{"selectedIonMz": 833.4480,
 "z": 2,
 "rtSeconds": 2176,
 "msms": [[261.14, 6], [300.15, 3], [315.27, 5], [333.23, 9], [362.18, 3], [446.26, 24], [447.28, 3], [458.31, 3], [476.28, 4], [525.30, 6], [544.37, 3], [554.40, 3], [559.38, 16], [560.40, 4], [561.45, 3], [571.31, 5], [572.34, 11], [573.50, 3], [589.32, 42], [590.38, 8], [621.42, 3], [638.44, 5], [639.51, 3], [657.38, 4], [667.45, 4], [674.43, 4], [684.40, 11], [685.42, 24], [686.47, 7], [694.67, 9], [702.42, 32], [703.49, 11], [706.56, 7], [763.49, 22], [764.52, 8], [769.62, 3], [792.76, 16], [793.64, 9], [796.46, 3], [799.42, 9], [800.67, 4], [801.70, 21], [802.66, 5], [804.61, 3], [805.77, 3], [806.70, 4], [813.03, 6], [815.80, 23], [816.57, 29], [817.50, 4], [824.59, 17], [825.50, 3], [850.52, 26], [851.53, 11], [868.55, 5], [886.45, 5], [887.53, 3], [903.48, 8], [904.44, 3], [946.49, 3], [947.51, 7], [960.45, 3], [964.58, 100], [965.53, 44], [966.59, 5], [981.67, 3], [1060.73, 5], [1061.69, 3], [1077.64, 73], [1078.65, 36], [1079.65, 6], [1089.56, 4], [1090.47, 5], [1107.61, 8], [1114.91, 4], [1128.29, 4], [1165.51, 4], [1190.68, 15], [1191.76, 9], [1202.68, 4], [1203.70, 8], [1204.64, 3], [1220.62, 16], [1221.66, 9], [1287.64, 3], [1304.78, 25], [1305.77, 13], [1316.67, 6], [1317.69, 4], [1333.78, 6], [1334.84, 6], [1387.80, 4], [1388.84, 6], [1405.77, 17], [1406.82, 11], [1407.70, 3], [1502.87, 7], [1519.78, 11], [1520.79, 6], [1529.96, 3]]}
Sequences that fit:
  M[+15.9949]LTNLINSGFILE[+57.0215]K	0.90
Explained intensity: 82%
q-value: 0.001
Protein match: Glutamine synthetase (glnA1, P9WN39)
Position in protein: 202-215
Neutral mass: 1664.881 Da
Assigned peaks: 261.14 [b2], 315.27 [y2-H2O], 333.23 [y2], 362.18 [b3], 446.26 [y3], 447.28 [y3 13C], 458.31 [b4-H2O], 476.28 [b4], 559.38 [y4], 560.40 [y4 13C], 571.31 [b5-H2O], 572.34 [b5-NH3], 573.50 [b5-NH3 13C], 589.32 [b5], 590.38 [b5 13C], 674.43 [a6], 684.40 [b6-H2O], 685.42 [b6-NH3], 686.47 [b6-NH3 13C], 702.42 [b6], 703.49 [b6 13C], 706.56 [y5], 763.49 [y6], 764.52 [y6 13C], 799.42 [b7-NH3], 816.57 [b7], 817.50 [b7 13C], 824.59 [prec-H2O++], 850.52 [y7], 851.53 [y7 13C], 886.45 [b8-NH3], 887.53 [b8-NH3 13C], 903.48 [b8], 904.44 [b8 13C], 946.49 [y8-H2O], 947.51 [y8-NH3], 960.45 [b9], 964.58 [y8], 965.53 [y8 13C], 1077.64 [y9], 1078.65 [y9 13C], 1089.56 [b10-H2O], 1090.47 [b10-NH3], 1107.61 [b10], 1190.68 [y10], 1191.76 [y10 13C], 1202.68 [b11-H2O], 1203.70 [b11-NH3], 1204.64 [b11-NH3 13C], 1220.62 [b11], 1221.66 [b11 13C], 1287.64 [y11-NH3], 1304.78 [y11], 1305.77 [y11 13C], 1316.67 [b12-NH3], 1317.69 [b12-NH3 13C], 1333.78 [b12], 1334.84 [b12 13C], 1387.80 [y12-H2O], 1388.84 [y12-NH3], 1405.77 [y12], 1406.82 [y12 13C], 1502.87 [b13-NH3], 1519.78 [b13], 1520.79 [b13 13C]

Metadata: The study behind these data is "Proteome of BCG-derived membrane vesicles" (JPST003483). The analysed material came from Mycobacterium tuberculosis variant bovis BCG. Recorded for this sample: strain: BCG; material: membrane vesicles; extract: SDS-PAGE in-gel tryptic digest. Enzyme: trypsin. The experiment used LTQ Orbitrap Velos Pro as its mass spectrometer. Expect fragment mass errors of up to 0.5 m/z.